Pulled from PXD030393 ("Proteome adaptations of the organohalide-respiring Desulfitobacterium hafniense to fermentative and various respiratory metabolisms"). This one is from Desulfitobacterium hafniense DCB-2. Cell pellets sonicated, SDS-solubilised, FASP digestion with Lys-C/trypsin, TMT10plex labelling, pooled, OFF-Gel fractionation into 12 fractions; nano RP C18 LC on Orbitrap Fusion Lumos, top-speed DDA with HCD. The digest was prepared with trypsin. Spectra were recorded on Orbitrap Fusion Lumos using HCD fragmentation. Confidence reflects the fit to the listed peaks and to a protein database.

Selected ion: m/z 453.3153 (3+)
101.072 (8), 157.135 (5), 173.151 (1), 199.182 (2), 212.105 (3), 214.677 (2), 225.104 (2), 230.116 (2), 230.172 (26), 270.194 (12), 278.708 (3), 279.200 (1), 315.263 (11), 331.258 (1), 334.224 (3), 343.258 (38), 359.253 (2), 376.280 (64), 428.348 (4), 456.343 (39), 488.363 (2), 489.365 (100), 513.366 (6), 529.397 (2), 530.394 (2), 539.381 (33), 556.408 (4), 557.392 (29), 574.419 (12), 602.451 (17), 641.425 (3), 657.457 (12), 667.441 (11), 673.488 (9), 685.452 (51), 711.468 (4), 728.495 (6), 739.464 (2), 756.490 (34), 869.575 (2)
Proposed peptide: [+229.1629]-IITQAILK[+229.1629]
Est. probability: 99%
Theoretical neutral mass: 1356.9110 Da
Error: +9.6 ppm
Intensity explained: 88%
Cleavages seen: 7 of 7
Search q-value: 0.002
Order not shown by the fragments: none
Fragment assignments:
489.365 y2
376.280 y1
685.452 b4
456.343 b2
343.258 b1
756.490 b5
539.381 b3-H2O
557.392 b3
230.172 intact tag
602.451 y3
657.457 a4
667.441 b4-H2O
315.263 a1
673.488 y4
101.072 Q immonium
728.495 a5
428.348 a2
212.105 int TQ-H2O
739.464 b5-NH3
230.116 int TQ
529.397 a3
869.575 b6
359.253 y1-NH3